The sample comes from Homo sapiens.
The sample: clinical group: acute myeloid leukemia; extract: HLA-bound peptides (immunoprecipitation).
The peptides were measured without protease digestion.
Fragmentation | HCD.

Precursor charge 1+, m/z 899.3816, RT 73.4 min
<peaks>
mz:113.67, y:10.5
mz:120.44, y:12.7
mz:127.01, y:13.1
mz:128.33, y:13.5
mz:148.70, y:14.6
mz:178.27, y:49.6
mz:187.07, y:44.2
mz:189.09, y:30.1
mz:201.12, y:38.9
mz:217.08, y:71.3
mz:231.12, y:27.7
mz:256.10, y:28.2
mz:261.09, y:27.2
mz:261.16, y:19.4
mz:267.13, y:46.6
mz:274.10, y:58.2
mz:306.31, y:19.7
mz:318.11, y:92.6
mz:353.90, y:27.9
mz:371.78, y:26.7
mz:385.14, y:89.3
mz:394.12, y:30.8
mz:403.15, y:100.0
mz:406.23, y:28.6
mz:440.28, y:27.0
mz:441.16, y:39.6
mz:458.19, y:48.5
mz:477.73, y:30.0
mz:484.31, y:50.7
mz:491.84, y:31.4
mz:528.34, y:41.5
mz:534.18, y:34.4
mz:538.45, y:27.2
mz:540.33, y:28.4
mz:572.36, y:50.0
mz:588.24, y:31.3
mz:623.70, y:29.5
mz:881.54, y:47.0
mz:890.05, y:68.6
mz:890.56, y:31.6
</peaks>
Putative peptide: SEGEMVTF 99%
Mods: none; Chemical formula: C38H58N8O15S; Calculated monoisotopic mass: 898.3742 Da; Bond coverage: 5 of 7; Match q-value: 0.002; Protein's organism: Homo sapiens; Order taken from the database: S1-E2, T7-F8
Fragment matches: 189.09 a2, 217.08 b2, 267.13 y2, 274.10 b3, 318.11 int. GEM, 385.14 b4-H2O, 403.15 b4, 534.18 b5